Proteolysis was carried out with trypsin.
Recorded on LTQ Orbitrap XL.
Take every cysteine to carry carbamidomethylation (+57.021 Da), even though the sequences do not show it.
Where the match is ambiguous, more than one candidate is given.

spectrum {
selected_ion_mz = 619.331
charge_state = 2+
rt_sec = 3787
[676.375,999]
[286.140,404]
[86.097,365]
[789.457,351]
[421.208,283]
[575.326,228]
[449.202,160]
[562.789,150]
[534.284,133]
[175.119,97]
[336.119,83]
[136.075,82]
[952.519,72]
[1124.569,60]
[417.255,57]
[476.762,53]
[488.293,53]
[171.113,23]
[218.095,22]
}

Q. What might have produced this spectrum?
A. IGDYITSAGGKR - 0.99

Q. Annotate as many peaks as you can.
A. {"86.10": "immonium L/I", "136.08": "immonium Y", "171.11": "b2", "175.12": "y1", "286.14": "b3", "336.12": "internal GDY", "417.26": "y4", "421.21": "a4", "449.20": "b4", "476.76": "y9^2", "488.29": "y5", "562.79": "y11^2", "575.33": "y6", "676.38": "y7", "789.46": "y8", "952.52": "y9", "1124.57": "y11"}

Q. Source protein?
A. Octaprenyl diphosphate synthase (ispB, Q88Q11), residues 35 to 46.

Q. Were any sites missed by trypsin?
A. 1 missed: after K11.